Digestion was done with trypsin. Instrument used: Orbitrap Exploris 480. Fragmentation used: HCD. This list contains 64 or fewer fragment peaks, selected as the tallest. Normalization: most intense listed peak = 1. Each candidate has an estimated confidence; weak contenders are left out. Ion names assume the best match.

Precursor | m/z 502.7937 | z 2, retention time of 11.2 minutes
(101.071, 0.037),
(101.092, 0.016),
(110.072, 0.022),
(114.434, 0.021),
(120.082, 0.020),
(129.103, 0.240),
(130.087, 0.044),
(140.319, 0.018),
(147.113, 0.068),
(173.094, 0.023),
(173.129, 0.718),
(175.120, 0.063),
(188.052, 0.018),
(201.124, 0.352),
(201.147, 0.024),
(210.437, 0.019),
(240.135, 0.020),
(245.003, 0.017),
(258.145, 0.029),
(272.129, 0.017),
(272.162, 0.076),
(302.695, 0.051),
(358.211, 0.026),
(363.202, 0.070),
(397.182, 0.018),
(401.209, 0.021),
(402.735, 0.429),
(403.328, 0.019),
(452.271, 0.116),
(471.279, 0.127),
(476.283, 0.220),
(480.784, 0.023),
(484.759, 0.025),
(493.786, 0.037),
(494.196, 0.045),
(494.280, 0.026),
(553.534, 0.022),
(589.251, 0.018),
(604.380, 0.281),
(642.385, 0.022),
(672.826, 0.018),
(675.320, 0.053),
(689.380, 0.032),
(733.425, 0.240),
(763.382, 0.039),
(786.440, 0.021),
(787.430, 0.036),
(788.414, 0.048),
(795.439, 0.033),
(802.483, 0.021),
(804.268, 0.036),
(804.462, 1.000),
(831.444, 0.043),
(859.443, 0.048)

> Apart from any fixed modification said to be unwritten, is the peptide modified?
No.

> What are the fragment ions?
* 175.120 = y_1+ +R
* 363.202 = y_3+ +TS
* 476.283 = y_4+ +L
* 604.380 = y_5+ +K
* 302.695 = y_5++
* 733.425 = y_6+ +E
* 804.462 = y_7+ +A
* 402.735 = y_7++
* 452.271 = y_8++ +V
* 201.124 = b_2+ +TV
* 272.162 = b_3+ +A
* 401.209 = b_4+ +E
* 642.385 = b_6+ +KL
* 358.211 = y_6-H2O++
* 787.430 = y_7-NH3+
* 173.129 = a_2+
* 493.786 = precursor-H2O++
* 494.280 = precursor-NH3++
* 240.135 = internal-EK-H2O
* 258.145 = internal-EK

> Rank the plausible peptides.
{"TVAEKLTSR": "near certain, 99%"}

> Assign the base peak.
Assignment for m/z 804.462: y_7+, i.e. the last 7 residues (AEKLTSR), charge 1+.

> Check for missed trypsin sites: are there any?
Yes: after K5 (1 in all).

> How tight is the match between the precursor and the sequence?
The calculated value is m/z 502.7904, and the resulting error is +6.6 ppm.